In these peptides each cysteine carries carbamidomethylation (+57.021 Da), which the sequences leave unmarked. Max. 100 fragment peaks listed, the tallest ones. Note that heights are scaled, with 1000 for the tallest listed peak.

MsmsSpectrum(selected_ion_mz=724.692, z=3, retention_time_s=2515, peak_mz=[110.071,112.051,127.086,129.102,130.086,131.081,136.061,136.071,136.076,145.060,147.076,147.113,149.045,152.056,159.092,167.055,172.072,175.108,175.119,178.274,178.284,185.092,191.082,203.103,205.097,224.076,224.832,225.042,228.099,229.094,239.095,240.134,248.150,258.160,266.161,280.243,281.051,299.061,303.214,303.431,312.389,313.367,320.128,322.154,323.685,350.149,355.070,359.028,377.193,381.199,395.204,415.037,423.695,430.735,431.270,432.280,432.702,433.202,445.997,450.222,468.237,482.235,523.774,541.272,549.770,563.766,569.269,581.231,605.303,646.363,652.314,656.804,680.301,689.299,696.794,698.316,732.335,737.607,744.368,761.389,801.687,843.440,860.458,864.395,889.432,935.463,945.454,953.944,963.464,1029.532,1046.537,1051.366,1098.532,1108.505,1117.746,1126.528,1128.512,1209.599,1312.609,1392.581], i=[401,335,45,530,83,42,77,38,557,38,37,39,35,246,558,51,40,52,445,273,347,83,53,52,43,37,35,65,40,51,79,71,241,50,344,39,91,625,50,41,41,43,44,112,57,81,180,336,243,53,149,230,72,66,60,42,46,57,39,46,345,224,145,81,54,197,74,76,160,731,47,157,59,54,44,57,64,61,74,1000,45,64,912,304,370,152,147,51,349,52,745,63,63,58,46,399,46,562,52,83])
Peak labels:
- 761.389: y6
- 860.458: y7
- 1046.537: y8
- 646.363: y5
- 1209.599: y9
- 159.092: imm W
- 136.076: imm Y
- 175.119: y1
- 110.071: imm H
- 1126.528: b12
- 889.432: y17++
- 963.464: b11
- 266.161: b2
- 864.395: b10
- 377.193: b3-H2O
- 248.150: b2-H2O
- 482.235: b11++
- 563.766: b12++
- 605.303: y9++
- 656.804: b13++
- 935.463: a11
- 395.204: b3
- 945.454: b11-H2O
- 523.774: y8++
- 322.154: internal YW-CO
- 185.092: internal PS
- 350.149: internal YW
- 744.368: y6-NH3
- 423.695: b10-H2O++
- 430.735: y7++
- 732.335: b8-H2O
- 1098.532: a12
- 431.270: y3
- 323.685: y5++
- 381.199: y6++
- 1312.609: b13
- 229.094: internal GGGG
- 303.214: y2
- 432.702: b10++
- 172.072: internal GGG
- 145.060: internal SG
Candidate sequences:
#1 HKEPSGGGGGVYWVDSQQKR (confidence 99%)
Modified residues: none; Explained intensity: 63%; Bonds covered: 11 of 19; Organism: Mus musculus; Order not shown by the fragments: H1-K2, P4-G10, S16-Q17

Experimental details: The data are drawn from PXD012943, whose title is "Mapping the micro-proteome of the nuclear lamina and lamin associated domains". Sample: Mus musculus. The protease here was trypsin. Acquired on LTQ Orbitrap with HCD.